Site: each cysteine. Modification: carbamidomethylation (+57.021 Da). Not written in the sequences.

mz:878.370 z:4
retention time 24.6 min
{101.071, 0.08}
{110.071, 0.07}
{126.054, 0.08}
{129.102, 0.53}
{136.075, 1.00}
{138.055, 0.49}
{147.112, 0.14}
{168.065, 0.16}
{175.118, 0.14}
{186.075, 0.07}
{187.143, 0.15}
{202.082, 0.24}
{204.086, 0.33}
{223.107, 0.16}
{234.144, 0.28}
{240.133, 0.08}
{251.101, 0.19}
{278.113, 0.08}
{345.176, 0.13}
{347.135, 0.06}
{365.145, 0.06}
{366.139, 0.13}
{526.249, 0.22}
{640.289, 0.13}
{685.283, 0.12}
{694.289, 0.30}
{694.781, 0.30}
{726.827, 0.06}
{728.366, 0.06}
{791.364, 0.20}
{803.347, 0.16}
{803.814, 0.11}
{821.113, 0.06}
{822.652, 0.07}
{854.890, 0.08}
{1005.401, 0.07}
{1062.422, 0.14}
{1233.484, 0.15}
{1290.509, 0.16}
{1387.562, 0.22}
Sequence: QKGYNHGQGSYSYSNSYNSPGGGGGSDYNYESK via the M+1 peak - 0.80; else another sequence or form - 0.20
Annotated peaks: {"imm Y": 136.075, "y1-H2O": 129.102, "y14++": 694.289, "y2": 234.144, "internal SN": 202.082, "y14": 1387.562, "y4": 526.249, "internal SY": 251.101, "y13": 1290.509, "internal SY-CO": 223.107, "y6": 803.347, "y12": 1233.484, "y9": 1062.422, "y1": 147.112, "y3-H2O": 345.176, "y5": 640.289, "y14-H2O++": 685.283, "b2-NH3": 240.133, "a1": 101.071, "y8": 1005.401, "imm H": 110.071, "internal YSN": 365.145, "b13-H2O++": 726.827}

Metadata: Organism of origin: Homo sapiens. Sample details: material: peripheral blood mononuclear cells; treatment: inflammatory stimulation plus dexamethasone; extract: nuclear proteins; method: Q Exactive LC-MS/MS. Protein cleavage by trypsin. Which fragmentation method? HCD.